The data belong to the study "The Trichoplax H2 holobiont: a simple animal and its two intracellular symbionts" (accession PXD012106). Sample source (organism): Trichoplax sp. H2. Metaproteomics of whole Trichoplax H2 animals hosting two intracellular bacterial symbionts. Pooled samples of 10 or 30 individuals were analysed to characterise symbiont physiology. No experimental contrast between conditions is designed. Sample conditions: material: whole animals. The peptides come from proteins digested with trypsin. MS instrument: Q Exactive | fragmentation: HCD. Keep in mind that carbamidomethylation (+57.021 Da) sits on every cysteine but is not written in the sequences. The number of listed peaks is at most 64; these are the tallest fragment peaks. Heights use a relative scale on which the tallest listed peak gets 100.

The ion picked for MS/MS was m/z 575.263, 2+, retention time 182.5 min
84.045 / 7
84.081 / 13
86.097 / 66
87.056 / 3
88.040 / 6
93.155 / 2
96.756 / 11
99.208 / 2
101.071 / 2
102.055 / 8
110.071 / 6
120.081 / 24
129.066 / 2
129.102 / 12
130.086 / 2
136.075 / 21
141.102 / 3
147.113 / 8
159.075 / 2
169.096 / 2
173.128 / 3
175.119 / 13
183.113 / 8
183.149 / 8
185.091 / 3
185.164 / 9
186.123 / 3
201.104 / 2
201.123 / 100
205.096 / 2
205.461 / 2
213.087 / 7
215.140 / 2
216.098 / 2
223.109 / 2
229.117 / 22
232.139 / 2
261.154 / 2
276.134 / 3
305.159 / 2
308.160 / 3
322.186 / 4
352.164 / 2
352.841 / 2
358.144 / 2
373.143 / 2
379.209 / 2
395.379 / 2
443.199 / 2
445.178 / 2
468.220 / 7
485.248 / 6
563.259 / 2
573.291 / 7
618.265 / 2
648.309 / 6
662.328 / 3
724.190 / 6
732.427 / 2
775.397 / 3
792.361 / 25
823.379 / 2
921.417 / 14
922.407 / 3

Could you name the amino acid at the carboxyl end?
Arginine (R)

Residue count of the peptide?
The peptide is 9 residues long.

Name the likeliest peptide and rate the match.
DLEGSYYFR, probability 0.99

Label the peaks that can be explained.
84.045 Imm-E-H2O, 86.097 Imm-L/I, 88.040 a1+, 102.055 Imm-E, 120.081 Imm-F, 136.075 Imm-Y, 175.119 y1+, 201.123 a2+, 229.117 b2+, 305.159 y2-NH3+, 322.186 y2+, 468.220 y3-NH3+, 485.248 y3+, 648.309 y4+, 792.361 y6+, 921.417 y7+

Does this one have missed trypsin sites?
No missed cleavages.

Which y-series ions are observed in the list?
y1, y2, y3, y4, y6 and y7.

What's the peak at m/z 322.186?
m/z: 322.186 | Ion: y2+ | Description: the last 2 residues (FR), charge 1+

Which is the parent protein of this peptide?
Dimethylglycine dehydrogenase (TRIADDRAFT_54121, B3RR61, Trichoplax adhaerens), residues 315 to 323.